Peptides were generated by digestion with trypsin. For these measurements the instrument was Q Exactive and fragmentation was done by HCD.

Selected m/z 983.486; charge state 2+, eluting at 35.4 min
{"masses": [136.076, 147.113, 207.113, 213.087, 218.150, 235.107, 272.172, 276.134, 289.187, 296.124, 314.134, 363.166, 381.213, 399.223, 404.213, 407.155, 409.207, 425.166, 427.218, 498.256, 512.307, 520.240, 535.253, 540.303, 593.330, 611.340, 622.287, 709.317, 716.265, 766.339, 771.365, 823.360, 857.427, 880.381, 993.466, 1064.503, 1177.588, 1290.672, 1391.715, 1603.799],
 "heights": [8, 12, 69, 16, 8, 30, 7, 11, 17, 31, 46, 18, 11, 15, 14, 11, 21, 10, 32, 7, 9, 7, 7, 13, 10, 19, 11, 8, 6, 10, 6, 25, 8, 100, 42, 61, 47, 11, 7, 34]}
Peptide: SFQPDTIIAIGGGSSMDAAK
P(correct): 99%
Mods: none
Theoretical neutral mass: 1964.9513 Da
Bond coverage: 17 of 19
Stretches of unproven order: S1-F2, P4-D5
Labelled peaks: 147.113 y1, 207.113 a2, 213.087 PD internal, 218.150 y2, 235.107 b2, 276.134 FQ internal, 289.187 y3, 296.124 PDT-H2O internal, 314.134 PDT internal, 363.166 b3, 404.213 y4, 427.218 PDTI internal, 535.253 y5, 540.303 PDTII internal, 611.340 PDTIIA internal, 622.287 y6, 709.317 y7, 766.339 y8, 771.365 b7-H2O, 823.360 y9, 857.427 y18-H2O²⁺, 880.381 y10, 993.466 y11, 1064.503 y12, 1177.588 y13, 1290.672 y14, 1391.715 y15, 1603.799 y17